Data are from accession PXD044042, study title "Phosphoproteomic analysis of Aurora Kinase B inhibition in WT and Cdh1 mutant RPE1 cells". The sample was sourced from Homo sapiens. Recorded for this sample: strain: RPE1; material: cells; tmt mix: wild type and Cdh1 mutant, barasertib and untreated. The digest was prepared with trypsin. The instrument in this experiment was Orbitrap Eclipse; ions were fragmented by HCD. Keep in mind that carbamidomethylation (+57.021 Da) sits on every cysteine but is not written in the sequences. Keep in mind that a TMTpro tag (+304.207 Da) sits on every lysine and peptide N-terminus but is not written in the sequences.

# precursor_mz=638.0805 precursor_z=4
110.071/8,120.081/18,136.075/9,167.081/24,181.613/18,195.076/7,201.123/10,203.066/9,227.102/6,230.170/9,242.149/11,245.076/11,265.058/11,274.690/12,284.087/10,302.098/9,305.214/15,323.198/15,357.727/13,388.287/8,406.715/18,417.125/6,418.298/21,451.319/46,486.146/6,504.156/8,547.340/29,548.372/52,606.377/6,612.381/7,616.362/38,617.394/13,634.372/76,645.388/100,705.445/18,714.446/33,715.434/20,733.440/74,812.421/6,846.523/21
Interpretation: LESVISDEGDLQFPS(+79.97)PK
Est. probability: 0.99
Mods: phosphorylation on S15
Chemical formula: C98[13C]14H180N21[15N]4O39P
Mass error: -1.2 ppm
Share of listed intensity explained: 73%
Neutral mass: 2548.293 Da
Peaks accounted for:
110.071/8 n/a,120.081/18 imm F,136.075/9 n/a,167.081/24 n/a,181.613/18 n/a,195.076/7 n/a,201.123/10 int IS,203.066/9 int SD,227.102/6 n/a,230.170/9 n/a,242.149/11 int LQ,245.076/11 int DE,265.058/11 int PS(+79.97),274.690/12 y2++,284.087/10 int DEG-H2O,302.098/9 int DEG,305.214/15 tag ion,323.198/15 n/a,357.727/13 y4-H3PO4++,388.287/8 n/a,406.715/18 y4++,417.125/6 int DEGD,418.298/21 b1,451.319/46 y1,486.146/6 n/a,504.156/8 n/a,547.340/29 b2,548.372/52 y2,606.377/6 a3,612.381/7 n/a,616.362/38 b3-H2O,617.394/13 y3-H3PO4,634.372/76 b3,645.388/100 n/a,705.445/18 a4,714.446/33 y4-H3PO4,715.434/20 b4-H2O,733.440/74 b4,812.421/6 y4,846.523/21 b5